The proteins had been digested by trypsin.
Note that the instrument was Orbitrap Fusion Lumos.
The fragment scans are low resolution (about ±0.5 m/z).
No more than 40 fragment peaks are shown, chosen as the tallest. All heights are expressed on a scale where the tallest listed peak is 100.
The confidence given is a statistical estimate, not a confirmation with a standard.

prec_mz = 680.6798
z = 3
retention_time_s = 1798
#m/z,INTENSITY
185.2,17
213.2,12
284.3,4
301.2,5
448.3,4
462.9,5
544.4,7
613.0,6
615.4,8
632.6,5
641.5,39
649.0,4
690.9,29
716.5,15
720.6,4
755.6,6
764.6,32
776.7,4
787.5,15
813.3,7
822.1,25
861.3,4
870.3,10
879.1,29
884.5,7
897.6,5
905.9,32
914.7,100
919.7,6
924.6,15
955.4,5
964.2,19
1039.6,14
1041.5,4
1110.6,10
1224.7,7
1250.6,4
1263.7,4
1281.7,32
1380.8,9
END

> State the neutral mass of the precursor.
Computed: 2039.018 Da. Method: (m/z − 1.00728) × 3.

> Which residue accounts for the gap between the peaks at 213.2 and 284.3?
The gap is 71.1, which matches alanine (A), residue mass 71.0.

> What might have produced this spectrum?
IVANDFVGNADHATAGAGALR
ID confidence: 99%
Could also be: n/a

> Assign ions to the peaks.
185.2 -> a2, 213.2 -> b2, 284.3 -> b3, 462.9 -> y10++, 544.4 -> y6, 613.0 -> y13++, 615.4 -> y7, 632.6 -> y14-H2O++, 641.5 -> y14++, 690.9 -> y15++, 716.5 -> y8, 755.6 -> y16-H2O++, 764.6 -> y16++, 787.5 -> y9, 822.1 -> y17++, 870.3 -> y18-H2O++ or y18-NH3++, 879.1 -> y18++, 905.9 -> y19-H2O++ or y19-NH3++, 914.7 -> y19++, 924.6 -> y10, 964.2 -> y20++, 1039.6 -> y11, 1110.6 -> y12, 1224.7 -> y13, 1263.7 -> y14-H2O, 1281.7 -> y14, 1380.8 -> y15

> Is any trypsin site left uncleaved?
No missed sites.